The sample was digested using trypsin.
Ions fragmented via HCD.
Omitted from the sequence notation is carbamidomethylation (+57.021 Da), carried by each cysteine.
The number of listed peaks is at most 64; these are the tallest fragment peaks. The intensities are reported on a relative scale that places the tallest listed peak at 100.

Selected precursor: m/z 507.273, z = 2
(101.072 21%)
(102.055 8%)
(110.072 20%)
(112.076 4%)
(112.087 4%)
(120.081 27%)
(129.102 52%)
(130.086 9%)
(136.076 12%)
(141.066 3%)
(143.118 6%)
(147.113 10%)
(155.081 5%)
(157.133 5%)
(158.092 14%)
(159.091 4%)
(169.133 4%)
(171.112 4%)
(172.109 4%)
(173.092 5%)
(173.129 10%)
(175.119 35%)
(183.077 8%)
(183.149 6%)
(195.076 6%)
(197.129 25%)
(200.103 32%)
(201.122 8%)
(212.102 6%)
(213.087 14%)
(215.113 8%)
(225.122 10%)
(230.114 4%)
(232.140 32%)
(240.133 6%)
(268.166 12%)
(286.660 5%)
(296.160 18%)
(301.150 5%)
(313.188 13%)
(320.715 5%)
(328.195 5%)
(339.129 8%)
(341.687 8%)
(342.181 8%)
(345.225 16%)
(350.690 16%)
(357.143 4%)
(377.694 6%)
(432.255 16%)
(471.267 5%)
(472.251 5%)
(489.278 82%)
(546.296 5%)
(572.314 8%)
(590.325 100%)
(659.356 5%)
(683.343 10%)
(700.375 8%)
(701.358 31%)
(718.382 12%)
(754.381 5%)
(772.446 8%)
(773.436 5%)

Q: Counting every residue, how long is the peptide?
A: The peptide has 10 residues.

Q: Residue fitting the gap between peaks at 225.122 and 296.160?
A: The two peaks differ by 71.038; this matches alanine (A), residue mass 71.037.

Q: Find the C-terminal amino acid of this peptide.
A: It is arginine (R).

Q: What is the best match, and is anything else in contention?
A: (pyro)-QLAQTGSLGR
Reliability: 0.99
Other contenders: none

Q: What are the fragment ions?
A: 175.119 = y1, 232.140 = y2, 345.225 = y3, 432.255 = y4, 489.278 = y5, 590.325 = y6, 718.382 = y7, 225.122 = b2, 296.160 = b3, 158.092 = y1-NH3, 215.113 = y2-NH3, 328.195 = y3-NH3, 471.267 = y5-H2O, 472.251 = y5-NH3, 572.314 = y6-H2O, 286.660 = y6-H2O^2+, 700.375 = y7-H2O, 701.358 = y7-NH3, 350.690 = y7-H2O^2+, 197.129 = a2, 268.166 = a3, 143.118 = internal-LG-CO, 171.112 = internal-LG, 172.109 = internal-AQ-CO, 173.129 = internal-SL-CO, 200.103 = internal-AQ, 201.122 = internal-SL, 212.102 = internal-QT-H2O, 230.114 = internal-QT, 301.150 = internal-AQT, 313.188 = internal-LAQ, 101.072 = immonium Q, 112.087 = immonium R-NH3

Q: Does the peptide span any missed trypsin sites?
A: No missed sites.

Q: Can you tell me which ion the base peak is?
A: The signal at m/z 590.325 corresponds to y6, namely the last 6 residues (TGSLGR), charge 1+.

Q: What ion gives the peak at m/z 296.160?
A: The ion at m/z 296.160 is b3, corresponding to the first 3 residues (QLA), charge 1+.